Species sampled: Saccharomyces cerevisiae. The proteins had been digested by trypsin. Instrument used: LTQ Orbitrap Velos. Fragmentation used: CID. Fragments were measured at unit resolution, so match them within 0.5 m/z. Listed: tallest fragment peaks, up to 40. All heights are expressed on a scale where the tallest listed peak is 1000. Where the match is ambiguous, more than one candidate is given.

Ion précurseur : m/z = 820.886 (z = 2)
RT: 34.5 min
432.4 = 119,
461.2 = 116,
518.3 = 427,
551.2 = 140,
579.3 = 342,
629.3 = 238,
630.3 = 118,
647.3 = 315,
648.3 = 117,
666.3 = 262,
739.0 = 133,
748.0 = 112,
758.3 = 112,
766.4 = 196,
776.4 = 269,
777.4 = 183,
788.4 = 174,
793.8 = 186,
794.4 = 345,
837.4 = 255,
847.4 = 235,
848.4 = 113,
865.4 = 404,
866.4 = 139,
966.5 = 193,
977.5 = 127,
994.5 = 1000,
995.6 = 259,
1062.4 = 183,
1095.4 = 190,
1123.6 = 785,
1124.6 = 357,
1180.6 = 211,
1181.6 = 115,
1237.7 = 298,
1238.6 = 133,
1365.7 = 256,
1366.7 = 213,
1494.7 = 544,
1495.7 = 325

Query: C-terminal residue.
K, lysine.

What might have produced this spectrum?
RGFAFSQAEEGGQEK
Match probability: 99%

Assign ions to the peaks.
461.2 y4+ | 518.3 y5+ | 647.3 y6+ | 776.4 y7+ | 847.4 y8+ | 1062.4 y10+ | 432.4 b4+ | 579.3 b5+ | 666.3 b6+ | 794.4 b7+ | 865.4 b8+ | 994.5 b9+ | 1123.6 b10+ | 1180.6 b11+ | 1237.7 b12+ | 1365.7 b13+ | 1494.7 b14+ | 748.0 b14++ | 629.3 y6-H2O+ | 758.3 y7-H2O+ | 977.5 b9-NH3+ | 551.2 a5+ | 766.4 a7+ | 837.4 a8+ | 966.5 a9+ | 630.3 y6-H2O+ isotope | 866.4 b8+ isotope | 995.6 b9+ isotope | 1124.6 b10+ isotope | 1181.6 b11+ isotope | 1238.6 b12+ isotope | 1366.7 b13+ isotope | 1495.7 b14+ isotope

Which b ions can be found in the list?
b4, b5, b6, b7, b8, b9, b10, b11, b12, b13 and b14.